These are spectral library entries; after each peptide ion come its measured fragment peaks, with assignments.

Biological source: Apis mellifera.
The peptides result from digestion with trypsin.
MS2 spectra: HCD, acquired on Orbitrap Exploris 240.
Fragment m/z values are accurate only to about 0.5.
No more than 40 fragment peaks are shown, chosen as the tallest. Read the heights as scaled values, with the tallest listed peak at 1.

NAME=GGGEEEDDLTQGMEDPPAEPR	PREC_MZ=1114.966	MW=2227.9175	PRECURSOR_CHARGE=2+
Mass        norm. int.  ion
===================================
175.20      0.037       y1
187.16      0.056
241.19      0.038
244.17      0.028
255.21      0.034       y2-NH3
259.12      0.035
272.19      0.367       y2
273.18      0.076
283.17      0.031       b4-H2O
298.22      0.028
301.18      0.042       b4
316.14      0.030
355.19      0.024
356.17      0.037
367.23      0.038
395.19      0.043
401.29      0.035       y3
412.17      0.030       b5-H2O
413.30      0.027
430.29      0.028       b5
471.20      0.026
472.26      0.040       y4
510.27      0.026
513.24      0.026
569.35      0.062       y5
570.27      0.030       y5+i
648.37      0.031       y6-H2O
649.40      0.042       y6-NH3
650.31      0.034
666.44      1.000       y6
667.42      0.662
668.37      0.125
789.28      0.024       b8
1098.60     0.048       y10
1099.58     0.056
1100.55     0.024
1227.64     0.026
1327.78     0.037       y12
1328.79     0.044
1329.66     0.029
Certainty: 99%

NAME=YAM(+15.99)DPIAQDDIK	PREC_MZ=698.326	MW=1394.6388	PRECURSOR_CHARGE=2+
Mass        norm. int.  ion
===================================
129.16      0.413       y1-H2O
130.14      0.319
136.14      0.900
138.10      0.170
147.17      0.470       y1
159.18      0.258
173.22      1.000
175.19      0.163
183.14      0.208
187.23      0.270
199.14      0.240
201.14      0.278
207.12      0.340       a2
217.16      0.264       b2-H2O
226.22      0.222
227.14      0.164
230.17      0.200
235.17      0.515       b2
240.16      0.212
244.23      0.812
260.24      0.361       y2
263.21      0.237
283.20      0.184
284.20      0.164
288.16      0.167
316.18      0.215
334.12      0.224
342.20      0.176
355.23      0.256
359.18      0.184
382.25      0.163       b3
472.27      0.160       y4-H2O
585.25      0.158
618.43      0.158       y5
640.42      0.292
689.40      0.291
703.42      0.176
899.58      0.649       y8
900.54      0.228       y8+i
1014.66     0.164       y9
Certainty: 99%

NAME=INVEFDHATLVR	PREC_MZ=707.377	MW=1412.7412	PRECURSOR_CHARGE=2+
Mass        norm. int.  ion
===================================
120.10      0.445       Imm-F
129.12      0.229
130.15      0.240
136.14      0.354
141.20      0.144
147.15      0.284
159.12      0.182
169.16      0.189
173.19      0.197
175.21      0.440       y1
183.20      0.255
185.19      0.209
186.20      0.429
187.15      0.258
200.20      0.218       a2
201.20      0.313
211.17      0.243       b2-NH3
213.11      0.154
214.14      0.232
215.16      0.182
217.17      0.149
227.16      0.218
228.21      1.000       b2
229.21      0.463
233.27      0.203
237.22      0.165
249.23      0.149
274.25      0.179       y2
327.26      0.281       b3
343.27      0.208
488.31      0.257       y4
559.36      0.249       y5
696.51      0.768       y6
697.43      0.176       y6+i
811.45      0.303       y7
958.61      0.367       y8
959.56      0.167       y8+i
1087.64     0.382       y9
1088.67     0.198       y9+i
1186.74     0.196       y10
Certainty: 99%

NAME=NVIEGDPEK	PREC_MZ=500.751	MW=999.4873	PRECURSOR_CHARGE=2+
Mass        norm. int.  ion
===================================
101.15      0.063
102.13      0.102
110.17      0.222
120.16      0.231
127.16      0.090
129.22      0.252       y1-H2O
130.18      0.144
136.19      0.609
141.13      0.152
147.17      0.216       y1
165.12      0.126
169.19      0.164
175.19      0.131
182.17      0.122
183.19      0.064
185.16      0.104
186.21      1.000       a2
187.21      0.135
199.20      0.119
213.22      0.069
214.18      0.247       b2
215.20      0.096
223.25      0.080
227.15      0.166
244.18      0.086
253.15      0.078
272.25      0.170
276.23      0.084       y2
297.18      0.068
341.35      0.093
355.29      0.090       y3-H2O
373.24      0.587       y3
374.24      0.137       y3+i
381.25      0.126
528.28      0.094       y5-NH3
545.32      0.106       y5
657.30      0.123       y6-NH3
674.36      0.164       y6
787.54      0.231       y7
788.45      0.135       y7+i
Certainty: 99%

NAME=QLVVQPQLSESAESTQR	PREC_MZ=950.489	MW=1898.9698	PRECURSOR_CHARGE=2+
Mass        norm. int.  ion
===================================
171.21      0.097
175.21      0.096       y1
196.21      0.120
197.21      0.182
199.14      0.098
214.19      0.436       a2
215.22      0.113
224.21      0.171       b2-H2O
225.19      0.097
226.21      0.125
228.20      0.124
242.22      0.586       b2
243.19      0.121
323.28      0.214       b3-H2O
324.23      0.273       b3-NH3
328.24      0.091
337.15      0.113
341.32      0.626       b3
342.28      0.115
356.20      0.098
357.19      0.140
395.28      0.096
422.33      0.112       b4-H2O
423.28      0.097
440.35      0.139       b4
491.36      0.136       y4
778.44      0.170       y7
994.56      0.199       y9
995.50      0.098       y9+i
1107.57     0.106       y10
1332.71     1.000       y12
1333.72     0.817       y12+i
1334.72     0.256
1443.76     0.137       y13-NH3
1444.85     0.097       y13-NH3+i
1460.86     0.169       y13
1461.81     0.141       y13+i
1559.91     0.146       y14
1560.93     0.165       y14+i
1561.95     0.091
Certainty: 99%

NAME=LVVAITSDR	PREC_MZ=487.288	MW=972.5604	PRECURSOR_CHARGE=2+
Mass        norm. int.  ion
===================================
120.16      0.266
130.16      0.116
136.19      0.156
143.19      0.097
147.15      0.190
158.15      0.109       y1-NH3
171.21      0.154
175.17      0.650       y1
176.16      0.110
180.25      0.219
185.22      1.000       a2
186.20      0.324
187.19      0.358
191.14      0.174
199.17      0.208
201.17      0.221
208.16      0.304
213.23      0.608       b2
214.22      0.169
215.19      0.354
216.18      0.128
243.14      0.261
244.18      0.162
312.24      0.112       b3
384.38      0.105
478.33      0.204
479.25      0.200
591.31      0.168       y5
592.37      0.253
618.40      0.108
619.39      0.152
662.33      0.253       y6
663.39      0.522
664.39      0.134
732.43      0.225
761.48      0.379       y7
762.52      0.829
763.48      0.212
768.42      0.206
861.57      0.159
Certainty: 99%